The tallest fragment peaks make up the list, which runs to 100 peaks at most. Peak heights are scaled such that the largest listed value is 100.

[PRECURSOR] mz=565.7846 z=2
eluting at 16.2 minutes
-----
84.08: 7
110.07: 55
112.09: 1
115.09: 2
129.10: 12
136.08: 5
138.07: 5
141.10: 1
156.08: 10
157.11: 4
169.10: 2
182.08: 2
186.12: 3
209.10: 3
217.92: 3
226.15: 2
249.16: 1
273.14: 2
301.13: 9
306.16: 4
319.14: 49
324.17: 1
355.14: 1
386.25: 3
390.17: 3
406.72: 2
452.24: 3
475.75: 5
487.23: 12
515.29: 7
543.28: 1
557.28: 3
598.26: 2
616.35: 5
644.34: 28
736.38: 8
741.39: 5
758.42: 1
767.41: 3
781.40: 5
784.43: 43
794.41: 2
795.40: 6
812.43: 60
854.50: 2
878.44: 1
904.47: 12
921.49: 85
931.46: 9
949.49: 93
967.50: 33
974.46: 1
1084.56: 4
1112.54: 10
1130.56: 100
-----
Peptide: RTKEEPAHY 0.99
Theoretical neutral mass: 1129.5516 Da; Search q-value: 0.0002; Precursor neutral mass: 1129.555 Da; Order taken from the database: T2-K3
Peaks accounted for:
84.08 → immonium K-NH3
110.07 → immonium H
112.09 → immonium R-NH3
136.08 → immonium Y
141.10 → PA-CO internal
169.10 → PA internal
182.08 → y1
209.10 → AH internal
301.13 → y2-H2O
306.16 → PAH internal
319.14 → y2
386.25 → b3
390.17 → y3
406.72 → b7++
487.23 → y4
515.29 → b4
557.28 → p-NH3++
598.26 → y5-H2O
644.34 → b5
741.39 → b6
784.43 → a7
794.41 → b7-H2O
795.40 → b7-NH3
812.43 → b7
921.49 → a8
949.49 → b8
974.46 → y8
1130.56 → p

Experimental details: The sample analysed here came from Homo sapiens. The sample: extract: MHC class I immunoprecipitated peptides. No protease was added before measurement. Spectrometer: orbitrap.